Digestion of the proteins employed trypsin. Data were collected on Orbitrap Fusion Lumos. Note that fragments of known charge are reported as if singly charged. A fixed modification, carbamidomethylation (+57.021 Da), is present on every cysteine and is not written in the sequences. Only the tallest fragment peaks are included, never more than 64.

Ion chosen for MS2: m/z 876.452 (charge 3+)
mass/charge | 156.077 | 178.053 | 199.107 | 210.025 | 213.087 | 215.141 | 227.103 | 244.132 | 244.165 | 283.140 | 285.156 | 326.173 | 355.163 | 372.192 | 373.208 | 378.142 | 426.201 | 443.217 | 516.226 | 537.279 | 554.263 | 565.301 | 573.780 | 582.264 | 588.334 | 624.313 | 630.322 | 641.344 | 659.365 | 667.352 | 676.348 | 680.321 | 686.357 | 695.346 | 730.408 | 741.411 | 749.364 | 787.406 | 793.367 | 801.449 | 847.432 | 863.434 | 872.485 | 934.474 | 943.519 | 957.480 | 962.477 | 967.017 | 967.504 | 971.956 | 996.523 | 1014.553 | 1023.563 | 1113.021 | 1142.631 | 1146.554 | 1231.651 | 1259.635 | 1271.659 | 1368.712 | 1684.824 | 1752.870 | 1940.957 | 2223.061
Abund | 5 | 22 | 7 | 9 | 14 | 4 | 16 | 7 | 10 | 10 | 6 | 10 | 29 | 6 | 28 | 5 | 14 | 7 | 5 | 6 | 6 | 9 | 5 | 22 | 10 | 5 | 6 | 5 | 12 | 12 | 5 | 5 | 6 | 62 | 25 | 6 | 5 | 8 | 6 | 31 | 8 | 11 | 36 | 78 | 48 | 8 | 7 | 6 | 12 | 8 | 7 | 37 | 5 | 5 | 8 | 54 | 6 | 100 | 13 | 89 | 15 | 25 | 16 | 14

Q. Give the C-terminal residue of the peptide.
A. Lysine, i.e. K.

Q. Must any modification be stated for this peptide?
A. Negative.

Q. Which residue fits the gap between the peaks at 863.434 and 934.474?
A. Between the peaks lies a gap of 71.040, matching alanine (A), for which the residue mass is 71.037.

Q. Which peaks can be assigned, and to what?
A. 373.21 = y3+ | 588.33 = y5+ | 659.37 = y6+ | 730.41 = y7+ | 801.45 = y8+ | 872.49 = y9+ | 943.52 = y10+ | 1014.55 = y11+ | 1271.66 = y13+ | 1368.71 = y14+ | 741.41 = y15++ | 847.43 = y17++ | 967.02 = y20++ | 582.26 = b7+ | 695.35 = b8+ | 863.43 = b10+ | 934.47 = b11+ | 1146.55 = b13+ | 573.78 = b13++ | 1259.64 = b14+ | 630.32 = b14++ | 1684.82 = b18+ | 676.35 = y14-NH3++ | 667.35 = a8+ | 199.11 = internal-PE-CO | 213.09 = internal-PD | 227.10 = internal-PE | 285.16 = internal-AAAA | 326.17 = internal-PDL | 355.16 = internal-PEQ | 426.20 = internal-PEQA | 565.30 = internal-PAAPDL | 680.32 = internal-PDLPEQ

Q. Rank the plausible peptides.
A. ASSAGAHLPAAPDLPEQAAAAAASKPEK [very high, 99%]

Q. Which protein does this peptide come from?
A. Isoform 4 of TSC22 domain family protein 3 (Tsc22d3, Q9Z2S7-4), residues 6 to 33.

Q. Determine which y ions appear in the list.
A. y3, y5, y6, y7, y8, y9, y10, y11, y13, y14, y15, y17 and y20.